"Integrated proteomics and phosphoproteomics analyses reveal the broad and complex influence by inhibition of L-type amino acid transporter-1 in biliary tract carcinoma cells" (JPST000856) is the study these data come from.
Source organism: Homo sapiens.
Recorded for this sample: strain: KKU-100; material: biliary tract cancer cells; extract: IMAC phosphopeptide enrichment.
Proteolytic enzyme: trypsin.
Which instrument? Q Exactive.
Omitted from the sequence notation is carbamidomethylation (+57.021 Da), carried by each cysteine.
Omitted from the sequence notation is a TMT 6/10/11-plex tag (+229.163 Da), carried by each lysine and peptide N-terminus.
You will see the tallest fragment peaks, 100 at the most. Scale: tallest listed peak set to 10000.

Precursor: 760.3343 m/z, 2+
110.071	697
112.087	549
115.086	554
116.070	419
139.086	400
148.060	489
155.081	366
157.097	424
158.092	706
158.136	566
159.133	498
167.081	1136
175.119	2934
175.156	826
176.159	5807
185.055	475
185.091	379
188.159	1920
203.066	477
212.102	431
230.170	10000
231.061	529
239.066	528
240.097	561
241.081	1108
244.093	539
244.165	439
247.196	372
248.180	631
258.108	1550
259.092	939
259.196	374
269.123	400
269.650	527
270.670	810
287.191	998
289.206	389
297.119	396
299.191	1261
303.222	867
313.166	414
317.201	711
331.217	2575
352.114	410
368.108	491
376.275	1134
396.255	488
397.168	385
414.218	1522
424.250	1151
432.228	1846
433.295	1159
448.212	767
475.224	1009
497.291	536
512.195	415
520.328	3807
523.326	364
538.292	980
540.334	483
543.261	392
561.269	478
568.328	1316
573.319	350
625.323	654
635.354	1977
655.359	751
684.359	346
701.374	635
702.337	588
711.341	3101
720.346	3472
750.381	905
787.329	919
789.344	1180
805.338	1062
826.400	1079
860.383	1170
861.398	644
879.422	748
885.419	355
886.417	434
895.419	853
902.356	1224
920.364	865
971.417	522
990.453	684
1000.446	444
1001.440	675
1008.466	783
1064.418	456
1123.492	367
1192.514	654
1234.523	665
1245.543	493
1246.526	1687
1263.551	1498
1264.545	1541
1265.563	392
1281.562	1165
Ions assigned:
- 376.275: y1
- 433.295: y2
- 520.328: y3
- 635.354: y4
- 750.381: y5
- 879.422: y6
- 1008.466: y7
- 1123.492: y8
- 397.168: b1
- 512.195: b2
- 990.453: y7-H2O
- 414.218: b2-H3PO4
- 543.261: b3-H3PO4
- 787.329: b5-H3PO4
- 902.356: b6-H3PO4
- 711.341: prec-H3PO4++
- 230.170: whole tag
Putative peptide: S(ph)DEEDDSGK
Match probability: 99%
PTMs: phosphorylation on S1
Molecular formula: C52[13C]8H97N12[15N]2O29P
Stretches of unproven order: none